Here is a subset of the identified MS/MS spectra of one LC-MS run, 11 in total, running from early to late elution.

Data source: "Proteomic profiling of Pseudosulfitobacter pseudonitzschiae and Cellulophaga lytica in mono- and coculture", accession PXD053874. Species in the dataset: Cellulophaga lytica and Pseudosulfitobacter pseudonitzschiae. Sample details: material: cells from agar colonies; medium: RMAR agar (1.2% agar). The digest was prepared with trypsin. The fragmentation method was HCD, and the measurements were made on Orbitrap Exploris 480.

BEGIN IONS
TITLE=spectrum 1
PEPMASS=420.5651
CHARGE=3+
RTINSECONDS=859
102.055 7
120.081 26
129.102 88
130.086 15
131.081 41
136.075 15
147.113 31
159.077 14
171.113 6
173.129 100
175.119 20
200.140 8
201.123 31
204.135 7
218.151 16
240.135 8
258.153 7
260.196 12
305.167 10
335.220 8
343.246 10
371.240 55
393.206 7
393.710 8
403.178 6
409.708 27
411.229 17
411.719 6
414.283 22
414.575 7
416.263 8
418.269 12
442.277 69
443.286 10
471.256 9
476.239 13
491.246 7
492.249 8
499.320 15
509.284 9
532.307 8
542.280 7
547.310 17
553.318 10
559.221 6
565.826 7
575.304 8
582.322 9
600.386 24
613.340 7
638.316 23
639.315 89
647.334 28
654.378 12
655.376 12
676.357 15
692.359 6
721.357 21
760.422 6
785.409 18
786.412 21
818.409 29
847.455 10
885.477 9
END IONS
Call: RTIAPC[+71.0371]ESALK [90%]
Species: Cellulophaga lytica
Assignments: 102.055 = immonium E | 129.102 = y1-H2O+ | 130.086 = y1-NH3+ | 147.113 = y1+ | 201.123 = y4-NH3++ | 258.153 = b2+ | 260.196 = y2+ | 343.246 = a3+ | 371.240 = b3+ | 409.708 = y7++ | 414.283 = a4+ | 418.269 = y4+ | 442.277 = b4+ | 547.310 = y5+ | 559.221 = int(PC[+71.0371]ESA) | 721.357 = y6+ | 818.409 = y7+
Probably co-isolated: KLGISIDEQKK (3+, m/z 420.25): 532.307 = y4+ | 647.334 = y5+ | 760.422 = y6+ | 847.455 = y7+

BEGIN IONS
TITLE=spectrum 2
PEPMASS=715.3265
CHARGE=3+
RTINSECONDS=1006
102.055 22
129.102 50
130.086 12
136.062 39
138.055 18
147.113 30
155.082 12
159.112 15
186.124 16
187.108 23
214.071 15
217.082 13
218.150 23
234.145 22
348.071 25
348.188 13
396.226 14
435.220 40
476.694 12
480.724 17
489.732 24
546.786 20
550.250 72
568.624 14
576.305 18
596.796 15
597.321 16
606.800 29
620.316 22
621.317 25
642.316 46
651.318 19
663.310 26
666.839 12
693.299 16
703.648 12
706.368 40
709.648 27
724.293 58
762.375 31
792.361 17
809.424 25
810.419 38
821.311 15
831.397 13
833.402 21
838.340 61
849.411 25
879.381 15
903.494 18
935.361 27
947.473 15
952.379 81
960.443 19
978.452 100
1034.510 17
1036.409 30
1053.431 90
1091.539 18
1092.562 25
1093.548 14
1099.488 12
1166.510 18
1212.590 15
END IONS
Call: VSGKGFGESELTNNC[+71.0371]DSNSK [90%]
Species: Cellulophaga lytica
Assignments: 102.055 = immonium E | 129.102 = y1-H2O+ | 130.086 = y1-NH3+ | 147.113 = y1+ | 159.112 = a2+ | 186.124 = int(GK) | 187.108 = b2+ | 217.082 = int(ES) | 234.145 = y2+ | 348.188 = y3+ | 435.220 = y4+ | 476.694 = y8++ | 480.724 = b10-H2O++ | 489.732 = b10++ | 550.250 = y5+ | 596.796 = b12++ | 709.648 = prec-NH3+++ | 724.293 = y6+ | 762.375 = b8+ | 821.311 = y7-NH3+ | 831.397 = b9-H2O+ | 838.340 = y7+ | 849.411 = b9+ | 935.361 = y8-NH3+ | 952.379 = y8+ | 960.443 = b10-H2O+ | 978.452 = b10+ | 1036.409 = y9-NH3+ | 1053.431 = y9+ | 1091.539 = b11+ | 1166.510 = y10+

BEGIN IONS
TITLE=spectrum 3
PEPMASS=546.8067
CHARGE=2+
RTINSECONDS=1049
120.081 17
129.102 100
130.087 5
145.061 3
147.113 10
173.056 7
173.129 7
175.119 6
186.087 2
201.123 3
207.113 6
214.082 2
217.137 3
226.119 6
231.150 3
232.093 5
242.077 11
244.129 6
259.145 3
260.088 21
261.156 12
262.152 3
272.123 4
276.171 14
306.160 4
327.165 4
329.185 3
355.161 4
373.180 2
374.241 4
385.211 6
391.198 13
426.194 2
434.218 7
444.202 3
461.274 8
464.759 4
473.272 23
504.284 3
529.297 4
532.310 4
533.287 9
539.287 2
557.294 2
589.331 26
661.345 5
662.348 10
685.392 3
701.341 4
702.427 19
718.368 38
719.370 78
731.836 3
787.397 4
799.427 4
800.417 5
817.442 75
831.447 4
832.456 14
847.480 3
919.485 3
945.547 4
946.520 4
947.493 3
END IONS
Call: FKDLGASLNK [99%]
Modifications: none
Intensity explained: 65%
Species: Cellulophaga lytica
Assignments: 120.081 = immonium F | 129.102 = y1-H2O+ | 130.087 = y1-NH3+ | 147.113 = y1+ | 173.129 = int(SL-CO) | 201.123 = int(SL) | 244.129 = y2-NH3+ | 259.145 = b2-NH3+ | 261.156 = y2+ | 276.171 = b2+ | 329.185 = int(LGAS) | 374.241 = y3+ | 391.198 = b3+ | 461.274 = y4+ | 464.759 = y9-NH3++ | 473.272 = y9++ | 504.284 = b4+ | 532.310 = y5+ | 589.331 = y6+ | 685.392 = y7-NH3+ | 719.370 = b7+ | 799.427 = y8-H2O+ | 800.417 = y8-NH3+ | 817.442 = y8+ | 832.456 = b8+
Probably co-isolated: DGSIGQVQMR (2+, m/z 545.77): 173.056 = b2+ | 175.119 = y1+ | 260.088 = b3+ | 306.160 = y2+ | 434.218 = y3+ | 533.287 = y4+ | 661.345 = y5+ | 718.368 = y6+ | 831.447 = y7+

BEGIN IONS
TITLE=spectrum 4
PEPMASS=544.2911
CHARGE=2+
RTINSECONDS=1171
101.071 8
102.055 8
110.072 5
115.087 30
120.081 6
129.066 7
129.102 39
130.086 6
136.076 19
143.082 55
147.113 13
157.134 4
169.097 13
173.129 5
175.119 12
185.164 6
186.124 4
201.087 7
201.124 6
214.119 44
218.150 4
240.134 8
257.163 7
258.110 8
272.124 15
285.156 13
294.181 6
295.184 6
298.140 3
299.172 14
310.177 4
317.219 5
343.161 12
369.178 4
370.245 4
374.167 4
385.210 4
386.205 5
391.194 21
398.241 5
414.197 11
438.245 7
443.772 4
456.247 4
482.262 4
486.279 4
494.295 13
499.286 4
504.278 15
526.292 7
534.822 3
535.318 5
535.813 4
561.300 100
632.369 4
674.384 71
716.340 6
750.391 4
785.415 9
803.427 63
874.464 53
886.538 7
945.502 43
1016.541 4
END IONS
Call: AAAAELGISER [99%]
Modifications: none
Intensity explained: 69%
Species: Cellulophaga lytica
Assignments: 102.055 = immonium E | 115.087 = a2+ | 143.082 = b2+ | 173.129 = int(IS-CO) | 175.119 = y1+ | 186.124 = a3+ | 201.087 = int(AE) | 201.124 = int(IS) | 214.119 = b3+ | 257.163 = a4+ | 272.124 = int(AAE) | 285.156 = b4+ | 343.161 = int(AAAE) | 374.167 = y3-NH3+ | 385.210 = int(AAEL) | 386.205 = a5+ | 391.194 = y3+ | 414.197 = b5+ | 504.278 = y4+ | 561.300 = y5+ | 674.384 = y6+ | 785.415 = y7-H2O+ | 803.427 = y7+ | 874.464 = y8+ | 945.502 = y9+ | 1016.541 = y10+

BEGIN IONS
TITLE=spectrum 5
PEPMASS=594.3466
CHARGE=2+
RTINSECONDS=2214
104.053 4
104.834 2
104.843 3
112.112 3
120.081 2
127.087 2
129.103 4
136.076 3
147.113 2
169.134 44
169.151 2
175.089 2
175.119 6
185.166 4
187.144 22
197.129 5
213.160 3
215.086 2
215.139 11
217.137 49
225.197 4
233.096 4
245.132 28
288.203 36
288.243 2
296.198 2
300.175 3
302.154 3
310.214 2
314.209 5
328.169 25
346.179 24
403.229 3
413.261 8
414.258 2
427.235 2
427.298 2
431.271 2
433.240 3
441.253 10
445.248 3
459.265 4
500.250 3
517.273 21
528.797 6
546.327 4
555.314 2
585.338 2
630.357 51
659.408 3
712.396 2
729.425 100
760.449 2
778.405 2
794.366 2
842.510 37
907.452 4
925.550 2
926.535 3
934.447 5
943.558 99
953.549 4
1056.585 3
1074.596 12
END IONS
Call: LMTIVLNDLR [99%]
Modifications: none
Intensity explained: 82%
Species: Cellulophaga lytica
Assignments: 104.053 = immonium M | 175.119 = y1+ | 185.166 = int(IV-CO) | 187.144 = int(TI-CO) | 197.129 = int(TI-H2O) | 213.160 = int(IV) | 215.086 = int(MT-H2O) | 215.139 = int(TI) | 217.137 = a2+ | 233.096 = int(MT) | 245.132 = b2+ | 288.203 = y2+ | 296.198 = int(TIV-H2O) | 314.209 = int(TIV) | 328.169 = b3-H2O+ | 346.179 = b3+ | 403.229 = y3+ | 431.271 = a4+ | 441.253 = b4-H2O+ | 445.248 = int(MTIV) | 459.265 = b4+ | 500.250 = y4-NH3+ | 517.273 = y4+ | 528.797 = y9-H2O++ | 585.338 = prec-H2O++ | 630.357 = y5+ | 712.396 = y6-NH3+ | 729.425 = y6+ | 842.510 = y7+ | 925.550 = y8-H2O+ | 926.535 = y8-NH3+ | 943.558 = y8+ | 1056.585 = y9-H2O+ | 1074.596 = y9+
Probably co-isolated: LIDHAIDELTLITGQK (3+, m/z 594.00): 147.113 = y1+ | 433.240 = y4+ | 546.327 = y5+ | 659.408 = y6+ | 778.405 = b7+ | 907.452 = b8+

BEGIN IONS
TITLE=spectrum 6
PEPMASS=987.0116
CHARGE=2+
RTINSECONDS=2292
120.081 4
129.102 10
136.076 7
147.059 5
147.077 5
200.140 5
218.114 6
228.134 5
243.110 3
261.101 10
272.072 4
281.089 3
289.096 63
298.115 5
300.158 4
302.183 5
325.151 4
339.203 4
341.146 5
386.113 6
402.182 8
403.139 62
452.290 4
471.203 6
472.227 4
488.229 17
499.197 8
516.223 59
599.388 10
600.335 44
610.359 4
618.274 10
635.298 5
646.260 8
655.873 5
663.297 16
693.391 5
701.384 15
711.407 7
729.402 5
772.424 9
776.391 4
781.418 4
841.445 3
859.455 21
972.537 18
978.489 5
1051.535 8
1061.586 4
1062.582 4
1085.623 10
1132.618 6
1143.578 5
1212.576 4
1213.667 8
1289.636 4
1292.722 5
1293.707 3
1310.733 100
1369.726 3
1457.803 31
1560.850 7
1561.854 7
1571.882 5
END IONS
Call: NC[+71.0371]NIFPGAIISATPQDLK [90%]
Species: Cellulophaga lytica
Assignments: 120.081 = immonium F | 129.102 = y1-H2O+ | 200.140 = int(NI-CO) | 228.134 = int(NI) | 261.101 = a2+ | 272.072 = b2-NH3+ | 289.096 = b2+ | 339.203 = int(PGAI) | 341.146 = int(PQD) | 386.113 = b3-NH3+ | 402.182 = int(C[+71.0371]NI) | 403.139 = b3+ | 452.290 = int(PGAII) | 488.229 = a4+ | 499.197 = b4-NH3+ | 516.223 = b4+ | 600.335 = y5+ | 635.298 = a5+ | 646.260 = b5-NH3+ | 655.873 = y13++ | 663.297 = b5+ | 701.384 = y6+ | 729.402 = y14++ | 772.424 = y7+ | 841.445 = y8-H2O+ | 859.455 = y8+ | 972.537 = y9+ | 978.489 = prec-NH3++ | 1085.623 = y10+ | 1213.667 = y12+ | 1292.722 = y13-H2O+ | 1293.707 = y13-NH3+ | 1310.733 = y13+ | 1457.803 = y14+

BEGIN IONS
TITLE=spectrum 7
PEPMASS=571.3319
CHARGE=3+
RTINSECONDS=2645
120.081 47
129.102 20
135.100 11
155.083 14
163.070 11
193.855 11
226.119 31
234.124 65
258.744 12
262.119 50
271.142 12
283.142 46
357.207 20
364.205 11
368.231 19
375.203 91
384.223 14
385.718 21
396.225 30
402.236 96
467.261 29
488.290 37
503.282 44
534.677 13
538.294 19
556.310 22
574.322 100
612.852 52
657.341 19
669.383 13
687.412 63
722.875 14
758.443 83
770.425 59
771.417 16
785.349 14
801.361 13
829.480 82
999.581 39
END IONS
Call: NFLIPQGLAALATPSAK [99%]
Modifications: none
Intensity explained: 81%
Species: Cellulophaga lytica
Assignments: 120.081 = immonium F | 129.102 = y1-H2O+ | 226.119 = int(PQ) | 234.124 = a2+ | 262.119 = b2+ | 283.142 = int(PQG) | 375.203 = b3+ | 384.223 = y4-H2O+ | 396.225 = int(IPQG) | 402.236 = y4+ | 467.261 = int(PQGLA) | 488.290 = b4+ | 503.282 = y5+ | 556.310 = y6-H2O+ | 574.322 = y6+ | 612.852 = y13++ | 687.412 = y7+ | 758.443 = y8+ | 770.425 = b7+ | 829.480 = y9+ | 999.581 = y11+

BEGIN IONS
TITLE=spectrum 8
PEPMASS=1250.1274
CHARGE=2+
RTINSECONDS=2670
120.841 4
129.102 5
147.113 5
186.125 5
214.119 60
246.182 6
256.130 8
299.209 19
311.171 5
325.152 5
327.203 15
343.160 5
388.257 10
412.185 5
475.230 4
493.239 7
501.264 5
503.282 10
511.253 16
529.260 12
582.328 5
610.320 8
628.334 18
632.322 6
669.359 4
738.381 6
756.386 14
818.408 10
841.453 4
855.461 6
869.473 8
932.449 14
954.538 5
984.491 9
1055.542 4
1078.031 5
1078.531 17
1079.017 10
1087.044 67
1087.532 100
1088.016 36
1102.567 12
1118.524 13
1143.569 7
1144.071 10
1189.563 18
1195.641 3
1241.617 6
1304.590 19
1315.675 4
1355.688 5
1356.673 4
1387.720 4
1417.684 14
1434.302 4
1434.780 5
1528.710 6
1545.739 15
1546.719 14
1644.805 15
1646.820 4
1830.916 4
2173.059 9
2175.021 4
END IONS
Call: GGVIPGTSSVVQLDAWNWEDAAVK [99%]
Modifications: none
Intensity explained: 59%
Species: Cellulophaga lytica
Assignments: 129.102 = y1-H2O+ | 147.113 = y1+ | 186.125 = a3+ | 214.119 = b3+ | 246.182 = y2+ | 256.130 = int(PGT) | 299.209 = y3-H2O+ | 327.203 = b4+ | 343.160 = int(PGTS) | 388.257 = y4+ | 503.282 = y5+ | 529.260 = int(PGTSSV) | 582.328 = b7+ | 632.322 = y6+ | 669.359 = b8+ | 738.381 = b9-H2O+ | 756.386 = b9+ | 818.408 = y7+ | 855.461 = b10+ | 932.449 = y8+ | 954.538 = b11+ | 1078.031 = y20-H2O++ | 1078.531 = y20-NH3++ | 1087.044 = y20++ | 1118.524 = y9+ | 1143.569 = y21++ | 1144.071 = y21++ isotope | 1189.563 = y10+ | 1241.617 = prec-NH3++ | 1304.590 = y11+ | 1417.684 = y12+ | 1528.710 = y13-NH3+ | 1545.739 = y13+ | 1644.805 = y14+ | 1830.916 = y16+ | 2173.059 = y20+

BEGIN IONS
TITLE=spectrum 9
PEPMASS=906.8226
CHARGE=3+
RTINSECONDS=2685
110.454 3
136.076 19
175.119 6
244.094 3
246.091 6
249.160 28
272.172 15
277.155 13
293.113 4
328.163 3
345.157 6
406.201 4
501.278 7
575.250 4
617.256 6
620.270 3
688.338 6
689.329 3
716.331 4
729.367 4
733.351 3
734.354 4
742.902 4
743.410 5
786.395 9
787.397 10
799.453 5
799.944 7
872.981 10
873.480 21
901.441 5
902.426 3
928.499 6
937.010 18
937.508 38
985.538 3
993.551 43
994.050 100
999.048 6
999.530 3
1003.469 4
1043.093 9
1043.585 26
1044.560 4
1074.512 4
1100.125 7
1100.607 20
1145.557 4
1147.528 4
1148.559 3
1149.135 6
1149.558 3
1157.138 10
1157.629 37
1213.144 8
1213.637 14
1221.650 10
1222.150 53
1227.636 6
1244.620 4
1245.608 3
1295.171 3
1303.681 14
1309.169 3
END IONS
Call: IYENNVLQFLQVTELGGNNQLRR [90%]
Modifications: none
Intensity explained: 52%
Species: Cellulophaga lytica
Assignments: 136.076 = immonium Y | 175.119 = y1+ | 249.160 = a2+ | 277.155 = b2+ | 328.163 = int(NNV) | 406.201 = b3+ | 617.256 = b5-NH3+ | 716.331 = b6-NH3+ | 733.351 = b6+ | 742.902 = y13++ | 743.410 = y13++ isotope | 799.453 = y14++ | 872.981 = y15++ | 928.499 = y16-NH3++ | 937.010 = y16++ | 937.508 = y16++ isotope | 993.551 = y17++ | 994.050 = y17++ isotope | 1043.093 = y18++ | 1100.125 = y19++ | 1157.138 = y20++ | 1213.144 = y21-NH3++ | 1213.637 = y21-NH3++ isotope | 1221.650 = y21++

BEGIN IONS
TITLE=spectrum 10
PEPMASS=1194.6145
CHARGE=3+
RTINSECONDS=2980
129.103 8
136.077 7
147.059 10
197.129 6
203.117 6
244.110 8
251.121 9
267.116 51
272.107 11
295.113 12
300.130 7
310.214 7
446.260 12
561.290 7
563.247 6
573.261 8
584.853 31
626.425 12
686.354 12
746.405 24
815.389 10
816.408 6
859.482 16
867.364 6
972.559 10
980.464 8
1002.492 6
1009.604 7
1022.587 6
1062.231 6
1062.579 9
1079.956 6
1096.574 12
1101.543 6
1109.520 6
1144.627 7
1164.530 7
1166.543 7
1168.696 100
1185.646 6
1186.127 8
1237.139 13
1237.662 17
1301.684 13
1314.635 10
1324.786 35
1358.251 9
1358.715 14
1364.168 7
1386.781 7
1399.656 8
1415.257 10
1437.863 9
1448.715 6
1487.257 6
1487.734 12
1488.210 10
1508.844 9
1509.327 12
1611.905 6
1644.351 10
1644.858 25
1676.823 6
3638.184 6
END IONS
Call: M[+15.9949]FPC[+71.0371]STLLEGEYGLNDLC[+71.0371]IGVPVILGKDGIEK [90%]
Species: Cellulophaga lytica
Assignments: 129.103 = y1-H2O+ | 136.077 = immonium Y | 197.129 = int(VP) | 244.110 = int(PC[+71.0371]-CO) | 267.116 = a2+ | 272.107 = int(PC[+71.0371]) | 295.113 = b2+ | 310.214 = int(PVI) | 446.260 = y4+ | 561.290 = y5+ | 584.853 = y11++ | 686.354 = int(PC[+71.0371]STLL) | 746.405 = y7+ | 859.482 = y8+ | 867.364 = b7+ | 972.559 = y9+ | 980.464 = b8+ | 1062.579 = y20++ | 1096.574 = y30+++ | 1109.520 = b9+ | 1166.543 = b10+ | 1168.696 = y11+ | 1237.139 = y23++ | 1301.684 = y24++ | 1324.786 = y13+ | 1437.863 = y14+ | 1611.905 = y15+ | 1644.351 = y30++ | 1644.858 = y30++ isotope

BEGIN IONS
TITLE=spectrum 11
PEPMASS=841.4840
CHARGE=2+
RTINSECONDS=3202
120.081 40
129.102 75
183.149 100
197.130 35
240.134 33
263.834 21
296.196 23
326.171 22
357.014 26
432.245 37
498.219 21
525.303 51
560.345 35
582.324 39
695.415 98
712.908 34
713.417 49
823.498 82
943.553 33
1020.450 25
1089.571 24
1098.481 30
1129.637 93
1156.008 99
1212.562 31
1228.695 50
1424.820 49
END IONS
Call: KEPVVWDILENVLK [90%]
Modifications: none
Intensity explained: 33%
Species: Cellulophaga lytica
Assignments: 129.102 = y1-H2O+ | 240.134 = b2-H2O+ | 296.196 = int(PVV) | 326.171 = int(EPV) | 712.908 = y12++ | 943.553 = y8+ | 1129.637 = y9+ | 1228.695 = y10+ | 1424.820 = y12+